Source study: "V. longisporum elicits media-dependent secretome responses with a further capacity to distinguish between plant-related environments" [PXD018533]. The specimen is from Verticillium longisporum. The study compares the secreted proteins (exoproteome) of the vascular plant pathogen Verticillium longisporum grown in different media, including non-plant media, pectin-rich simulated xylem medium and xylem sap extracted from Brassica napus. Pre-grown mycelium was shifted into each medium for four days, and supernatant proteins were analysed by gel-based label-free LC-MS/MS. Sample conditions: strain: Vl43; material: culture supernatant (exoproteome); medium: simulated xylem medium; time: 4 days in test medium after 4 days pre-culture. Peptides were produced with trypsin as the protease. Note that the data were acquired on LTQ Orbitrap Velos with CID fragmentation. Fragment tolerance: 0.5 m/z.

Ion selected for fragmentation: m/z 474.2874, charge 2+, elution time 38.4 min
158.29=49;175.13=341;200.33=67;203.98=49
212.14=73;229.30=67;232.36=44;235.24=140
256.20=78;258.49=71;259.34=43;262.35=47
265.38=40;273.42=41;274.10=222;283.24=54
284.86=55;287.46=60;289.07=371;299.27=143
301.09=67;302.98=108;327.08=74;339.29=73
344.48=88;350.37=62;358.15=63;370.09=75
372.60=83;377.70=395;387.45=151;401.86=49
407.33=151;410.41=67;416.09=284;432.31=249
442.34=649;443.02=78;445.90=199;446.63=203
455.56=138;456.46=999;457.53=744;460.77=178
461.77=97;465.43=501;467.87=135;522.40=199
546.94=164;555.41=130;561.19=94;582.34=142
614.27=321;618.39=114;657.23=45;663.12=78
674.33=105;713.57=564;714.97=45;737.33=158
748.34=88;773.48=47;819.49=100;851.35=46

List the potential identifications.
AYVNLLVR (95%)

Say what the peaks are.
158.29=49 ?;175.13=341 y1;200.33=67 ?;203.98=49 ?
212.14=73 ?;229.30=67 ?;232.36=44 ?;235.24=140 b2
256.20=78 y2-H2O;258.49=71 ?;259.34=43 ?;262.35=47 ?
265.38=40 ?;273.42=41 ?;274.10=222 y2;283.24=54 ?
284.86=55 ?;287.46=60 ?;289.07=371 ?;299.27=143 ?
301.09=67 ?;302.98=108 ?;327.08=74 ?;339.29=73 ?
344.48=88 ?;350.37=62 ?;358.15=63 ?;370.09=75 ?
372.60=83 ?;377.70=395 ?;387.45=151 y3;401.86=49 ?
407.33=151 ?;410.41=67 ?;416.09=284 ?;432.31=249 ?
442.34=649 ?;443.02=78 ?;445.90=199 ?;446.63=203 ?
455.56=138 ?;456.46=999 ?;457.53=744 ?;460.77=178 ?
461.77=97 ?;465.43=501 precursor-H2O²⁺;467.87=135 ?;522.40=199 ?
546.94=164 ?;555.41=130 ?;561.19=94 b5;582.34=142 ?
614.27=321 y5;618.39=114 ?;657.23=45 ?;663.12=78 ?
674.33=105 b6;713.57=564 y6;714.97=45 ?;737.33=158 ?
748.34=88 ?;773.48=47 b7;819.49=100 ?;851.35=46 ?

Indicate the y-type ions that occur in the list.
y1, y2, y3, y5 and y6.

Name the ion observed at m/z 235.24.
At m/z 235.24 the ion is b2, which denotes the first 2 residues (AY), charge 1+.

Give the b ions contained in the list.
b2, b5, b6 and b7.